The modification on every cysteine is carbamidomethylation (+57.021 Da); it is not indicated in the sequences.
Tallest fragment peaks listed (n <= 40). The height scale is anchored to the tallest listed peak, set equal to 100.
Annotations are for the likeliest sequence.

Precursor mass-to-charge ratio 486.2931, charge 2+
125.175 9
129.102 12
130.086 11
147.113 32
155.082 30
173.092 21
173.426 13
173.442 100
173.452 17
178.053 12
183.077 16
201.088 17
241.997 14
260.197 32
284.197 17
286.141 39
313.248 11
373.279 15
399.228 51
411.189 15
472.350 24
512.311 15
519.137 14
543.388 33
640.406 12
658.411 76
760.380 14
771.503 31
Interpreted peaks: 658.411 y6, 286.141 int DAV, 543.388 y5, 260.197 y2, 147.113 y1, 771.503 y7, 472.350 y4, 173.092 a2, 284.197 int AVL, 201.088 b2, 183.077 b2-18, 373.279 y3, 411.189 b4-18, 129.102 y1-18, 640.406 y6-18, 130.086 y1-17
First choice: EALDAVLIK (confidence 0.99)
Modified residues: none | Molecular formula: C44H78N10O14 | Calculated mass: 970.5699 Da | Share of listed intensity explained: 58% | From protein: Phosphorylase b kinase regulatory subunit alpha, skeletal muscle isoform (Phka1, P18826) | Location: 353-361 | Observed mass: 970.572 Da | Residues the ladder does not order: E1-A2

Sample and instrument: The sample originates from Mus musculus. Immunoprecipitation of SLX/SLXL1 from mouse testis lysate followed by mass spectrometry. Testes from wild type, Slx knockout, Slxl1 knockout and double knockout males were compared to identify interacting proteins. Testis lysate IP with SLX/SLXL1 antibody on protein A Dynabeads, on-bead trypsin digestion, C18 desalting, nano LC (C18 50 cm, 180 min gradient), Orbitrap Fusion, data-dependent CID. Recorded for this sample: material: testis lysate; treatment: SLX/SLXL1 antibody immunoprecipitation. The digesting enzyme was trypsin. Precursor fragmentation: HCD.